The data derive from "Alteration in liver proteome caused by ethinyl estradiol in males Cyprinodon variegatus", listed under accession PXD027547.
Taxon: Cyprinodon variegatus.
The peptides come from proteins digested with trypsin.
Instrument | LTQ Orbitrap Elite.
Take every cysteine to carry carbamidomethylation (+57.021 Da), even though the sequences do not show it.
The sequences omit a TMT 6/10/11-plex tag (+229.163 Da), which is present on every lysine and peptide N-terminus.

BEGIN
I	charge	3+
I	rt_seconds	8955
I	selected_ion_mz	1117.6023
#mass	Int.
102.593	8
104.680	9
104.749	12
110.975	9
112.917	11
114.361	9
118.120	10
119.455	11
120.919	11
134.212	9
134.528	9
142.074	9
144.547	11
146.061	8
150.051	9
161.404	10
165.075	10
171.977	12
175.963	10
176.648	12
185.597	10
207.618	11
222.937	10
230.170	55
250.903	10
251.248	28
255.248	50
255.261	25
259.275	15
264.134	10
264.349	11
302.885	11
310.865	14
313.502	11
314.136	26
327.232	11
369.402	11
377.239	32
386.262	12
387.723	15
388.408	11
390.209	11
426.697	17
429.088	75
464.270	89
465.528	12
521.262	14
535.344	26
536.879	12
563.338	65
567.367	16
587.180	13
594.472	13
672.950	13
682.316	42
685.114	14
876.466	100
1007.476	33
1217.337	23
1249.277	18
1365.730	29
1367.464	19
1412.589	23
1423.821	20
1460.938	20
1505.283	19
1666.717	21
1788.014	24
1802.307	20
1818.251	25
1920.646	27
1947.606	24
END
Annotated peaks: y3 +TNR (390.209); y5 +YE (682.316); y8 +PID (1007.476); b1 +F (377.239); b2 +S (464.270); b3 +V (563.338); b6 +PTD (876.466); a3 (535.344); int. PTD (314.136); tag ion (230.170)
Candidate: FSVPTDPTTNEGLVTVVKPIDYETNR (90%)
Matched intensity: 33%
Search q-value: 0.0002
Order not shown by the fragments: P4-D6, P7-K18, P19-D21, Y22-E23, T24-R26